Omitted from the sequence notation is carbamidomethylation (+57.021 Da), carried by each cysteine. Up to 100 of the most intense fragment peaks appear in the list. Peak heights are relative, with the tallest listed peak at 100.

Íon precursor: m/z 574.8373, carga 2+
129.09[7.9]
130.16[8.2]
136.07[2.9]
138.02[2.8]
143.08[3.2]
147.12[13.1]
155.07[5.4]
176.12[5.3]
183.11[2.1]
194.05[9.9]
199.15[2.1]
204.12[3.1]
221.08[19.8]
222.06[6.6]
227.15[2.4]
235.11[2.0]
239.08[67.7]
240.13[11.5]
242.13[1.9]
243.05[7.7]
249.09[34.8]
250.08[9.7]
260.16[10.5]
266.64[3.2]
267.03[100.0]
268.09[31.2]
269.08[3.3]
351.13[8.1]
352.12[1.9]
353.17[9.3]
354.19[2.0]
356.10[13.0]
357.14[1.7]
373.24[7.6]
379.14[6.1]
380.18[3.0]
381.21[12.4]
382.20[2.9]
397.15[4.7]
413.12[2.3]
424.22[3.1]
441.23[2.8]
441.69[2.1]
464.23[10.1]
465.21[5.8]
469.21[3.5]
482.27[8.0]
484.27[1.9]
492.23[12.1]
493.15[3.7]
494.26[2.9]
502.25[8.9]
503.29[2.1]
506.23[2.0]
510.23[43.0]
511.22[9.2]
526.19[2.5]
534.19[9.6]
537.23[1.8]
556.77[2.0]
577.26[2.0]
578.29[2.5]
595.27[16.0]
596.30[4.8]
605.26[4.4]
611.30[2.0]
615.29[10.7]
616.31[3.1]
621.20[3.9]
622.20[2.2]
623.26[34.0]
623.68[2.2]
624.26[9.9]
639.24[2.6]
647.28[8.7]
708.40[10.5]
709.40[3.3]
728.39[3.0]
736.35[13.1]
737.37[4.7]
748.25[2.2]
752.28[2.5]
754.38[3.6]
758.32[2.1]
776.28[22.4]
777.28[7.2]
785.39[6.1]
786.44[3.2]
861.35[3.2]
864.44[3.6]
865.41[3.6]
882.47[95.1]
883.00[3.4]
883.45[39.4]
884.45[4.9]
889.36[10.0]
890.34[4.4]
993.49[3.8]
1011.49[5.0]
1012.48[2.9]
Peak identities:
b2	267.03
y8	882.47
a2	239.08
b2-18	249.09
b7	776.28
y1	147.12
y5	615.29
y2	260.16
b8	889.36
b5	534.19
y4	502.25
b6	647.28
y1-18	129.09
y2-17	243.05
y3	373.24
b7 13C	777.28
y7	785.39
y9	1011.49
b8 13C	890.34
y9-18	993.49
y8-18	864.44
y7 13C	786.44
a8	861.35
y5 13C	616.31
y6	728.39
y9 13C	1012.48
y4 13C	503.29
b7-18	758.32
y2-18	242.13
y4-18	484.27
Putative IDs:
1) HEPGILELLK - 99%
Theoretical neutral mass: 1147.6601 Da | Error: -0.1 ppm | Matched intensity: 49% | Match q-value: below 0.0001 | Residues whose order the peaks leave open: none

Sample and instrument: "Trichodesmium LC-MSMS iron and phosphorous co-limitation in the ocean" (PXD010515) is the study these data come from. Sample from Trichodesmium erythraeum IMS101. Proteins extracted, embedded in polyacrylamide tube gel, reduced, alkylated, trypsin digested, peptides extracted; label-free LC-MS/MS on Orbitrap Fusion. Experimental condition: strain: IMS101. Digestion was done with trypsin. The instrument was Orbitrap Fusion. Fragments were measured at unit resolution, so match them within 0.5 m/z.